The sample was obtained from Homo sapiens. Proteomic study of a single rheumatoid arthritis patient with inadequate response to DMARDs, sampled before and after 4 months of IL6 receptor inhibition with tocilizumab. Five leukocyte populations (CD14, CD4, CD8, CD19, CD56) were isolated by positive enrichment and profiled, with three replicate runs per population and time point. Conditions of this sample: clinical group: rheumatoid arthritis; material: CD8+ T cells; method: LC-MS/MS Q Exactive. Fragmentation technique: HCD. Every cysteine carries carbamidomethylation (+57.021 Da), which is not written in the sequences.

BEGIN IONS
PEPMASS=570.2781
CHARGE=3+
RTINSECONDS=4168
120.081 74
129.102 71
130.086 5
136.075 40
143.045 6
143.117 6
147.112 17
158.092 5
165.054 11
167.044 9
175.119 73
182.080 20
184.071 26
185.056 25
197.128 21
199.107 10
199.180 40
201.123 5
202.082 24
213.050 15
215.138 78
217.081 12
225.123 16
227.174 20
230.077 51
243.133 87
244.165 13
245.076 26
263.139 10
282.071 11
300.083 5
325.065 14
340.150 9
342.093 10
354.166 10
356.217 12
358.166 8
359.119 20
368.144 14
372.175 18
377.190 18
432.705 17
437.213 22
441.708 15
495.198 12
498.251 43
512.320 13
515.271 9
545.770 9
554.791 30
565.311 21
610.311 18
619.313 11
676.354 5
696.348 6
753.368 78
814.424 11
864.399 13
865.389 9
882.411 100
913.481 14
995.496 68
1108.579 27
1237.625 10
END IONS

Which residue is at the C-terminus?
Arginine (R).

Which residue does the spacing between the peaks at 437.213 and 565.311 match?
Observed 128.098, residue mass 128.095, matched to lysine (K).

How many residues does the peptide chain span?
14 residues.

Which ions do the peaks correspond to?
[(175.119, "y_1+"), (437.213, "y_3+"), (565.311, "y_4+"), (696.348, "y_5+"), (753.368, "y_6+"), (377.190, "y_6++"), (882.411, "y_7+"), (441.708, "y_7++"), (995.496, "y_8+"), (498.251, "y_8++"), (1108.579, "y_9+"), (554.791, "y_9++"), (1237.625, "y_10+"), (619.313, "y_10++"), (230.077, "b_2+"), (359.119, "b_3+"), (158.092, "y_1-NH3+"), (864.399, "y_7-H2O+"), (865.389, "y_7-NH3+"), (432.705, "y_7-H2O++"), (610.311, "y_10-H2O++"), (213.050, "b_2-NH3+"), (342.093, "b_3-NH3+"), (202.082, "a_2+"), (199.180, "internal II-CO"), (215.138, "internal EL-CO"), (217.081, "internal DE-CO"), (225.123, "internal EL-H2O"), (227.174, "internal II"), (243.133, "internal EL"), (245.076, "internal DE"), (354.166, "internal ELE-H2O"), (356.217, "internal LEI"), (372.175, "internal ELE"), (120.081, "imm(F)")]

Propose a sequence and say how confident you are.
NDELEIIEGMKFDR
Confidence: 0.99

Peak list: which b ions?
b2 and b3.

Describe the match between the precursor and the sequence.
The calculated m/z comes out at 570.2785, for an error of -0.8 ppm.

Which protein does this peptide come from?
60 kDa heat shock protein, mitochondrial (HSPD1, P10809), residues 208 to 221.

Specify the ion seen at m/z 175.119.
The peak at m/z 175.119 comes from y_1+, that is, the last residue (R), charge 1+.